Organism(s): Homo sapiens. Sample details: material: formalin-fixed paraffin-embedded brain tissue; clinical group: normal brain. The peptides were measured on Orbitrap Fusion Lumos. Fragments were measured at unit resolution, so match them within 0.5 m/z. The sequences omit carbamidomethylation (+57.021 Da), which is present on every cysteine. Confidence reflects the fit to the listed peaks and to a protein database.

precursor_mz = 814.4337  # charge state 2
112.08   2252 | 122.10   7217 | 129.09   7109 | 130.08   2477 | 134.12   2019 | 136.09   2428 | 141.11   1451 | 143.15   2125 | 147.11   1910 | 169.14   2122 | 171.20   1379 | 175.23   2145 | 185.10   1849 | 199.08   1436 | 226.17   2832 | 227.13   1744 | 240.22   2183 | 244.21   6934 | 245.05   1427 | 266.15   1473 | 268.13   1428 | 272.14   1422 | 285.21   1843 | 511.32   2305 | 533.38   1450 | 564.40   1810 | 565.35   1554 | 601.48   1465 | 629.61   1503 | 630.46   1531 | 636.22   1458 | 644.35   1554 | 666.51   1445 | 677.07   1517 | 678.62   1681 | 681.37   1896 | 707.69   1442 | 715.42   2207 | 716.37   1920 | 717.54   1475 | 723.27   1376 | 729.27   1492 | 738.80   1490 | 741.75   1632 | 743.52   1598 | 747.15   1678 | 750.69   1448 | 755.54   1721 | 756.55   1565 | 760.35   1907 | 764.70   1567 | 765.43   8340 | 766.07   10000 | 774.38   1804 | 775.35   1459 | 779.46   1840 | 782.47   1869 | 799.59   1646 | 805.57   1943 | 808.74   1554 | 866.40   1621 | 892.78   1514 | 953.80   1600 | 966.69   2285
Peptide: KRPSLPSSPS[Phospho]PGLPK (confidence 0.35); alternatively KRPSLPS[Phospho]SPSPGLPK (confidence 0.30); alternatively KRPS[Phospho]LPSSPSPGLPK (confidence 0.20); alternatively KRPSLPSS[Phospho]PSPGLPK (confidence 0.10)
Positional isomers that this scan does not fully resolve.
Protein match: Transforming growth factor beta-1-induced transcript 1 protein (TGFB1I1, O43294)
Residues: 134-148
Neutral mass: 1626.853 Da
Peak identities, assuming the first: 147.11: y(1); 244.21: y(2); 511.32: y(5); 775.35: y(7); 285.21: b(2); 129.09: y(1)-H2O; 226.17: y(2)-H2O; 268.13: b(2)-NH3; 564.40: b(5)-H2O; 765.43: parent-H3PO4++; 805.57: parent-H2O++